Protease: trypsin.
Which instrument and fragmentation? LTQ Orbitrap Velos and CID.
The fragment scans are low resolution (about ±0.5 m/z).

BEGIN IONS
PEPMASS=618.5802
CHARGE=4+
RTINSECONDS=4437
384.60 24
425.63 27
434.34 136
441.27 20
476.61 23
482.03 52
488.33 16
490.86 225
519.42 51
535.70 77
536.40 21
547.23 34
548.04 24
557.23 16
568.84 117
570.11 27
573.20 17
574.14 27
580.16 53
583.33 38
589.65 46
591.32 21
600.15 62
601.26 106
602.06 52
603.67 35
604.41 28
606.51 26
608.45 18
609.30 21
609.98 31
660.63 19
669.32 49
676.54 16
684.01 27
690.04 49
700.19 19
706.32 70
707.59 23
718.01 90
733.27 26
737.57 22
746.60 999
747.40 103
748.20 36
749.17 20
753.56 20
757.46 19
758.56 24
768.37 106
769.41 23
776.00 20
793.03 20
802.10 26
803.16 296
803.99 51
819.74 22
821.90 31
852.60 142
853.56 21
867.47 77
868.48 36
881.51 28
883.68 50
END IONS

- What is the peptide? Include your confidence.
  DKNPDVVVLGDILHSYGGFAVQK
How sure: almost certain

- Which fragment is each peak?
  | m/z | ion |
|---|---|
| 746.60 | y14++ |
| 803.16 | y15++ |
| 490.86 | b9++ |
| 852.60 | y16++ |
| 434.34 | b8++ |
| 568.84 | y16+++ |
| 768.37 | b7+ |
| 718.01 | y13++ |
| 867.47 | b8+ |
| 706.32 | y7+ |
| 669.32 | b6+ |
| 868.48 | b8+ iso1 |
| 769.41 | b7+ iso1 |

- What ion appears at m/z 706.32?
  The ion at m/z 706.32 is y7+, corresponding to the last 7 residues (GGFAVQK), charge 1+.

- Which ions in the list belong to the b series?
  b6, b7, b8 and b9.

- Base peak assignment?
  For m/z 746.60, the assignment is y14++: the last 14 residues (GDILHSYGGFAVQK), charge 2+.

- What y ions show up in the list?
  y7, y13, y14, y15 and y16.